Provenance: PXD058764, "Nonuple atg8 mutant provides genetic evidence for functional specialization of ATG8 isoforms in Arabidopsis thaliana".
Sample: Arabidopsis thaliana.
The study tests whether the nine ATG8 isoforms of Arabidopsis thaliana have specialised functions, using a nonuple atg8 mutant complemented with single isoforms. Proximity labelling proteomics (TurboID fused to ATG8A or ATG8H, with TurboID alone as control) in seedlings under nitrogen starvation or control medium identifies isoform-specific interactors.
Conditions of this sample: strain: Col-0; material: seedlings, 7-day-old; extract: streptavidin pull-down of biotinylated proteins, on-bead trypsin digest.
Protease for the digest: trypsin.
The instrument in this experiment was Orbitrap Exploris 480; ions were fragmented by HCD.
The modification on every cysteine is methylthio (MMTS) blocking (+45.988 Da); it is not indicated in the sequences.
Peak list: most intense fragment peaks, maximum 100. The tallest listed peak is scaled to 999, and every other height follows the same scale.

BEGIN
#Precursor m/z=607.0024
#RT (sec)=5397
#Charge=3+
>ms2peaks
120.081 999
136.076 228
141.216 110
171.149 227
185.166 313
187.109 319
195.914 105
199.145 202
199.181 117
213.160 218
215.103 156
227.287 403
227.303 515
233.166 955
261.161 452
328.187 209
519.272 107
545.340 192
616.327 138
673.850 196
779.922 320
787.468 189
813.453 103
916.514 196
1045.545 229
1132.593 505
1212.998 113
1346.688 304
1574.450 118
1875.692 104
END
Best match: FILVDVSEEEIELRK, secure, 99%
PTMs: none | Chemical formula: C82H135N19O27 | Precursor mass error: +4.3 ppm | Matched intensity: 71% | Bonds covered: 8 of 14 | Measured neutral mass: 1817.985 Da
Peaks accounted for: y_4 (545.340) | y_6 (787.468) | y_7 (916.514) | y_8 (1045.545) | y_9 (1132.593) | y_10(2+) (616.327) | y_11 (1346.688) | y_11(2+) (673.850) | y_13(2+) (779.922) | b_2 (261.161) | a_2 (233.166) | internal-LV-28 (185.166) | internal-VS (187.109) | internal-LV (213.160) | internal-VD (215.103) | internal-LVD (328.187) | imm(F) (120.081)